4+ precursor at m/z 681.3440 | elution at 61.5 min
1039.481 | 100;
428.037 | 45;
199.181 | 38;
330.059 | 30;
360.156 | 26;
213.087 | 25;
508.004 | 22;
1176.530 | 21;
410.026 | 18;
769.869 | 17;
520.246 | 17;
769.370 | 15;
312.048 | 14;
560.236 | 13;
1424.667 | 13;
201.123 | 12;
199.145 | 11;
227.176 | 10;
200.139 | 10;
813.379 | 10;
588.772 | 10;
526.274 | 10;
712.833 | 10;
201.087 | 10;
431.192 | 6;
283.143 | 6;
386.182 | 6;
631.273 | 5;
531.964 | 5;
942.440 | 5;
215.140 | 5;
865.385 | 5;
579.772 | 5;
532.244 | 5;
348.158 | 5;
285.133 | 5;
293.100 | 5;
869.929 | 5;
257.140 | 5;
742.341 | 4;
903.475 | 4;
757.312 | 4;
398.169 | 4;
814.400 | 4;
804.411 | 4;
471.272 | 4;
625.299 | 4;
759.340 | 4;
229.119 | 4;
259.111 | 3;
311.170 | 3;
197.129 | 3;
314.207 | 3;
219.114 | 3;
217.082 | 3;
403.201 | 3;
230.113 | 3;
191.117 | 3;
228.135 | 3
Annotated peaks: y4 = 526.274, y5+++ = 219.114, y6 = 742.341, y7 = 813.379, y8 = 942.440, y9 = 1039.481, y9++ = 520.246, y10 = 1176.530, y10++ = 588.772, y12 = 1424.667, y12++ = 712.833, y13++ = 769.370, b2 = 227.176, y10-H2O++ = 579.772, a2 = 199.181, int IT-H2O = 197.129, int AE = 201.087, int SI = 201.123, int PD = 213.087, int IT = 215.140, int SE = 217.082, int FH-CO = 257.140, int FH = 285.133, int SII = 314.207, int FAE = 348.158, int PDF = 360.156, int TFH = 386.182, int PDFA = 431.192, int PDFAE = 560.236, int PDFAEA = 631.273, y13++ 13C = 769.869
Putative IDs:
  IIPDFAEAGASIITFHPEASEHVDR - fairly confident
Calculated monoisotopic mass: 2721.3398 Da; Matched intensity: 64%; Order not shown by the fragments: P3-I12, T14-F15, H22-R25

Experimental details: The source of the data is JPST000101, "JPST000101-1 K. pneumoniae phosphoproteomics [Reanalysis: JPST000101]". Sample source (organism): Klebsiella pneumoniae. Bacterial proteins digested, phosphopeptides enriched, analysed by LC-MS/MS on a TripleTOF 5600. The sample: extract: phosphopeptide enrichment. The protease used was trypsin. Acquisition was done on TripleTOF 5600.